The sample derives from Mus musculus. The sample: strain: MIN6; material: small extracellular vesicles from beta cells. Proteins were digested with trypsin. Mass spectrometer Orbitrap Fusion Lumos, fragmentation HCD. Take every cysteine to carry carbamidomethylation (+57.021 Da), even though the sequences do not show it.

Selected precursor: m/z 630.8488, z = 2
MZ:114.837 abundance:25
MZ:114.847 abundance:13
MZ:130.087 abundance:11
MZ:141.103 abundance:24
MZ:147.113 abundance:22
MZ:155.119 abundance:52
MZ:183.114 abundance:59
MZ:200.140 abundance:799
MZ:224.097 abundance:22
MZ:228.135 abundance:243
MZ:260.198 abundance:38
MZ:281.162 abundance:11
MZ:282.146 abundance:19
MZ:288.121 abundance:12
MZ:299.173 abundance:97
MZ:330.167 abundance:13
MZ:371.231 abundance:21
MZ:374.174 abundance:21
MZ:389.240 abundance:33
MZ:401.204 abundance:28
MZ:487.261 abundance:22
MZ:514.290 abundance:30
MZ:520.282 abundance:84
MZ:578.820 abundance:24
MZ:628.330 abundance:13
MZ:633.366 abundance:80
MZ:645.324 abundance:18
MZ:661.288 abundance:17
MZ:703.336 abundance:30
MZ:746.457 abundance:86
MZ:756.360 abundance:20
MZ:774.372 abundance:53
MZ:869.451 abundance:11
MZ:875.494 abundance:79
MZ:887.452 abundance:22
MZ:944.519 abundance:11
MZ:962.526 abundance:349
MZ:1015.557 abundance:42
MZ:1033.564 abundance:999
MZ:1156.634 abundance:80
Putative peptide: NIASEIIMEIK [0.99]
Mods: none
Molecular formula: C55H97N13O18S
Theoretical neutral mass: 1259.6795 Da
Intensity explained: 86%
Bonds covered: 9 of 10
From protein: Endothelin-converting enzyme 1 (Ece1, Q4PZA2)
Protein positions: 461-471
Measured neutral mass: 1259.683 Da
Order not shown by the fragments: N1-I2
Peak assignments:
ion	m/z
y9	1033.564
a2	200.140
y8	962.526
b2	228.135
b3	299.173
y6	746.457
y4	520.282
y5	633.366
y7	875.494
y9-H2O	1015.557
y2	260.198
y3	389.240
internal-IASE	401.204
internal-EIIM	487.261
y1	147.113
y3-H2O	371.231
internal-IME	374.174
b3-NH3	282.146
b6	628.330
internal-SEI	330.167
internal-ASE	288.121
y8-H2O	944.519
y1-NH3	130.087
b3-H2O	281.162